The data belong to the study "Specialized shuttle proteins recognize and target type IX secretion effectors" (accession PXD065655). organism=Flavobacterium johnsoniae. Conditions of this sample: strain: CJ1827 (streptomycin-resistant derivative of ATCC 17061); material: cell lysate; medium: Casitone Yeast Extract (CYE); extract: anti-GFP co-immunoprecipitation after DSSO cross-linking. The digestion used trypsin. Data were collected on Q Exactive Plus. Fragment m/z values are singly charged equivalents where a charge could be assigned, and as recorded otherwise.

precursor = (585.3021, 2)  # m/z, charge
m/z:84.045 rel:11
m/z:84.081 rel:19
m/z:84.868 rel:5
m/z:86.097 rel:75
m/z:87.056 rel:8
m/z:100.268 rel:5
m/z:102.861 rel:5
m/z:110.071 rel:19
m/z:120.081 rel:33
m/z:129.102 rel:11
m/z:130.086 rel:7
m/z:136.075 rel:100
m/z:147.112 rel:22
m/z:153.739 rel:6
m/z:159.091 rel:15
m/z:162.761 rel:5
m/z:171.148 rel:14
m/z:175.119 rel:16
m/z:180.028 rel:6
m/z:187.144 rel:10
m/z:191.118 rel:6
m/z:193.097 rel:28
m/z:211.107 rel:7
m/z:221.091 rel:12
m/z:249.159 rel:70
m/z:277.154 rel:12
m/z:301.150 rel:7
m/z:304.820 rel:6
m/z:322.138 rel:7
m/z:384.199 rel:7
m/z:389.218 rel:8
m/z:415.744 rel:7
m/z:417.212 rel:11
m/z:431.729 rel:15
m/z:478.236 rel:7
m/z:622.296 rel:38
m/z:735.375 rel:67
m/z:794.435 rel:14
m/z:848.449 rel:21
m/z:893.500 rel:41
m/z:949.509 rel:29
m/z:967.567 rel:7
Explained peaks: [(175.119, "y1"), (622.296, "y5"), (735.375, "y6"), (848.449, "y7"), (949.509, "y8"), (221.091, "b2"), (322.138, "b3"), (417.212, "b4-H2O"), (193.097, "a2"), (84.045, "immonium E-H2O"), (86.097, "immonium L/I"), (87.056, "immonium N"), (120.081, "immonium F"), (136.075, "immonium Y")]
Call: GYTLINEGFR (confident)
Modifications: none
Error: +1.7 ppm
Bond coverage: 5 of 9
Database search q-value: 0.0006
Neutral mass: 1168.590 Da
Stretches of unproven order: G1-Y2, N6-F9